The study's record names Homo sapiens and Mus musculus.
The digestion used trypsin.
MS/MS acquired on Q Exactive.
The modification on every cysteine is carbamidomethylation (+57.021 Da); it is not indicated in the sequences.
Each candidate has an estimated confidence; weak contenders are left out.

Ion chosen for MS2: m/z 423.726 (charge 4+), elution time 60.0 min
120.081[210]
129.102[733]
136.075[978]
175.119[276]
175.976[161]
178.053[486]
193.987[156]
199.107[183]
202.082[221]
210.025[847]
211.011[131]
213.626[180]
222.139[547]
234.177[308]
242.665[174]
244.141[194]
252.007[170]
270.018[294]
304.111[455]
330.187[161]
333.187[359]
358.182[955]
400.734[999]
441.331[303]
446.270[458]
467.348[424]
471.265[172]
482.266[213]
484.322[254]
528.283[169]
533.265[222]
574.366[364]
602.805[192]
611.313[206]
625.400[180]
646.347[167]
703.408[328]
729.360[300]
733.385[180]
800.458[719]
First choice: SRNIGSNYPEKLSAR - 99%
Mods: none; Explained intensity: 52%; Backbone bonds with an ion: 11 of 14; Residues the ladder does not order: S1-R2, S6-N7, S13-A14
Peak assignments: 136.075 Imm-Y, 175.119 y1, 202.082 internal SN, 244.141 b2, 330.187 a3, 333.187 y3, 358.182 b3, 400.734 y7++, 446.270 y4, 471.265 b4, 482.266 y8++, 528.283 b5, 574.366 y5, 602.805 y11-NH3++, 611.313 y11++, 703.408 y6, 729.360 b7, 800.458 y7